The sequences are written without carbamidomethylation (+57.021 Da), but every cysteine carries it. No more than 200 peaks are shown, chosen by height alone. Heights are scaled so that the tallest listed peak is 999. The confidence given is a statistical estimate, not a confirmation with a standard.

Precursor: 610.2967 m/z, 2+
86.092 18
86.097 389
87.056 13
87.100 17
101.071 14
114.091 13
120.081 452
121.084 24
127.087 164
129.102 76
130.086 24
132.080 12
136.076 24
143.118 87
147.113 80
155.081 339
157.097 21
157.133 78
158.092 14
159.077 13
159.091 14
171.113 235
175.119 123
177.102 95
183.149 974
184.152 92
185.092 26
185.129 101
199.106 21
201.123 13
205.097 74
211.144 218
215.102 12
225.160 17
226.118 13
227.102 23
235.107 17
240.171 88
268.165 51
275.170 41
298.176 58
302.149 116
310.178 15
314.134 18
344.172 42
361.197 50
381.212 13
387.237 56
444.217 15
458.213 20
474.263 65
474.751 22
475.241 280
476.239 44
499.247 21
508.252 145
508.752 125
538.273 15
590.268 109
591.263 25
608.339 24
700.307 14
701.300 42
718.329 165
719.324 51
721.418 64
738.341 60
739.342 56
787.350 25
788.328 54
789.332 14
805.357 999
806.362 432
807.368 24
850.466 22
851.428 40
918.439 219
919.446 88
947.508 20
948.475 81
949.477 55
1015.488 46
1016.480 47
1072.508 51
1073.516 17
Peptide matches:
* FGPISQDNWR, probability 99%
Mods: none; Molecular formula: C55H78N16O16; Error: +0.6 ppm; Explained intensity: 78%; Organism: Phaeocystis antarctica
Fragment ions: imm(L/I) (86.10); imm(N) (87.06); imm(L/I) 13C (87.10); imm(Q) (101.07); imm(F) (120.08); imm(F) 13C (121.08); int(GP-CO) (127.09); int(GP) (155.08); y1-NH3 (158.09); imm(W) (159.09); y1 (175.12); a2 (177.10); int(PI-CO) (183.15); int(PI-CO) 13C (184.15); int(IS) (201.12); b2 (205.10); int(PI) (211.14); int(GPI) (268.17); int(PIS) (298.18); b3 (302.15); y2-NH3 (344.17); y2 (361.20); y3-NH3 (458.21); y3 (475.24); y3 13C (476.24); y8-H2O²⁺ (499.25); y8²⁺ (508.25); y8²⁺ 13C (508.75); y4 (590.27); y5-H2O (700.31); y5-NH3 (701.30); y5 (718.33); y6-H2O (787.35); y6-NH3 (788.33); y6-NH3 13C (789.33); y6 (805.36); y6 13C (806.36); y6 13C2 (807.37); y7 (918.44); y7 13C (919.45); y8 (1015.49); y9 (1072.51); y9 13C (1073.52)

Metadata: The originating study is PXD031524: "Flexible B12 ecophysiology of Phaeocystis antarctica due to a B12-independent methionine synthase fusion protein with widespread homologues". Sample organism: Phaeocystis antarctica. Cleaved with trypsin. MS used: Q Exactive.